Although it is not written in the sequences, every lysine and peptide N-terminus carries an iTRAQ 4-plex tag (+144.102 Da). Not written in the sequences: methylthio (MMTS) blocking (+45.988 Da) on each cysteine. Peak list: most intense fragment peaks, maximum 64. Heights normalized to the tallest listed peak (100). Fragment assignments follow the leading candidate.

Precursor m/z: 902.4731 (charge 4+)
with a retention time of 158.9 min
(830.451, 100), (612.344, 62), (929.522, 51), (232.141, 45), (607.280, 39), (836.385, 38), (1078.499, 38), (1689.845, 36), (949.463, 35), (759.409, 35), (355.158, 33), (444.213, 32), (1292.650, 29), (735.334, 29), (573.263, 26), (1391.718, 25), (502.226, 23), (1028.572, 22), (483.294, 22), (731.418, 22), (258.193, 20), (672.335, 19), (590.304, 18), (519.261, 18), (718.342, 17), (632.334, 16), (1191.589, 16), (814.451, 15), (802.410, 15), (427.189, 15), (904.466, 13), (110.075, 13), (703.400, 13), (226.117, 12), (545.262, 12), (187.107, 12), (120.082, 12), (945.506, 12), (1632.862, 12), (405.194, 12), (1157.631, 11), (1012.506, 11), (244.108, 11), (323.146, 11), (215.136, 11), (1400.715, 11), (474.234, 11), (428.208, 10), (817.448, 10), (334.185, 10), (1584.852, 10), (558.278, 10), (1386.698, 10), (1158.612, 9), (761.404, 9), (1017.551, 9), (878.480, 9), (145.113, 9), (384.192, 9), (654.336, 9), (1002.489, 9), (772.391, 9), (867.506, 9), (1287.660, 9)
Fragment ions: 120.082 = F immonium, 226.117 = int(PQ), 232.141 = y2, 258.193 = b1, 323.146 = int(HGQ), 334.185 = int(PVH), 355.158 = int(PQE), 427.189 = y4-NH3, 444.213 = y4, 502.226 = int(PQEF), 573.263 = int(PQEFA), 607.280 = y5, 612.344 = b4, 672.335 = int(PQEFAV), 731.418 = a5, 735.334 = y6, 759.409 = b5, 830.451 = b6, 836.385 = y7, 929.522 = b7, 949.463 = y8, 1028.572 = b8, 1078.499 = y9, 1157.631 = b9, 1191.589 = y10, 1292.650 = y11, 1391.718 = y12, 1400.715 = b12, 1584.852 = b14, 1632.862 = y14
Best candidate: IPQEFAVVEGGELAPVHGQIVTLEITQYPDGR [99%]
Mods: only the fixed ones; Elemental formula: C160[13C]3H256N41[15N]O50; Monoisotopic mass: 3605.8851 Da; Bonds covered: 20 of 31; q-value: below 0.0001; Species: Acidithiobacillus ferrooxidans; Measured neutral mass: 3605.863 Da; Residues whose order the peaks leave open: P2-E4, G10-E12, L13-A14, P15-G18, Q19-I20, P29-D30, G31-R32

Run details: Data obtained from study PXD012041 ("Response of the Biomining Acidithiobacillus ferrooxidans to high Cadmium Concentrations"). The sample analysed here came from Acidithiobacillus ferrooxidans ATCC 53993. Conditions of this sample: strain: ATCC 53993; material: cells; itraq mix: control (114), adapted to 100 mM CdSO4 (115), 60 min shock in 75 mM CdSO4 (116). The peptides result from digestion with trypsin. The mass spectrometer was TripleTOF 5600.